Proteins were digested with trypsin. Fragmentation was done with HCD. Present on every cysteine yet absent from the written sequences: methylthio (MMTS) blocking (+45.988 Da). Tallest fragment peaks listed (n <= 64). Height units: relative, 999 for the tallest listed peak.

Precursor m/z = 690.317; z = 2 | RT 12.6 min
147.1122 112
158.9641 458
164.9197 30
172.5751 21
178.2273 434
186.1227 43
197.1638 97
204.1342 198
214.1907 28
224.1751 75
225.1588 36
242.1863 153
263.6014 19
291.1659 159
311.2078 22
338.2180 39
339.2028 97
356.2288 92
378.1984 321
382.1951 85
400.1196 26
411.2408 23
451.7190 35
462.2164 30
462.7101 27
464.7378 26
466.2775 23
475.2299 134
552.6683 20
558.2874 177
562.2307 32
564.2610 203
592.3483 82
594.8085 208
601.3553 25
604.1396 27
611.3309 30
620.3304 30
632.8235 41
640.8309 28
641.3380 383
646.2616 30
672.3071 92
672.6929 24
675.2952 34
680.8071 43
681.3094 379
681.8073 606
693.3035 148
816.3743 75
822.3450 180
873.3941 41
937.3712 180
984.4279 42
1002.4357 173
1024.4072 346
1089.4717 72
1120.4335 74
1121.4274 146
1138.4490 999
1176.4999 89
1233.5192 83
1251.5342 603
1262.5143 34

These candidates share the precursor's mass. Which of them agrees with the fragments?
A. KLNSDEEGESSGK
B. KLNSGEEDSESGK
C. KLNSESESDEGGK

A, namely KLNSDEEGESSGK.

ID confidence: 99%
Explained peaks:
y_1 147.1122
y_2 204.1342
y_3 291.1659
y_4 378.1984
y_6 564.2610
y_7 693.3035
y_8 822.3450
y_9 937.3712
y_10 1024.4072
y_11 1138.4490
y_12 1251.5342
b_2 242.1863
b_3 356.2288
b_5 558.2874
b_7 816.3743
b_8 873.3941
b_9 1002.4357
b_10 1089.4717
b_11 1176.4999
b_12 1233.5192
y_2-H2O 186.1227
y_7-H2O 675.2952
y_11-H2O 1120.4335
y_11-NH3 1121.4274
b_2-H2O 224.1751
b_2-NH3 225.1588
b_3-H2O 338.2180
b_3-NH3 339.2028
b_9-H2O 984.4279
a_2 214.1907
precursor-H2O(2+) 681.3094
precursor-NH3(2+) 681.8073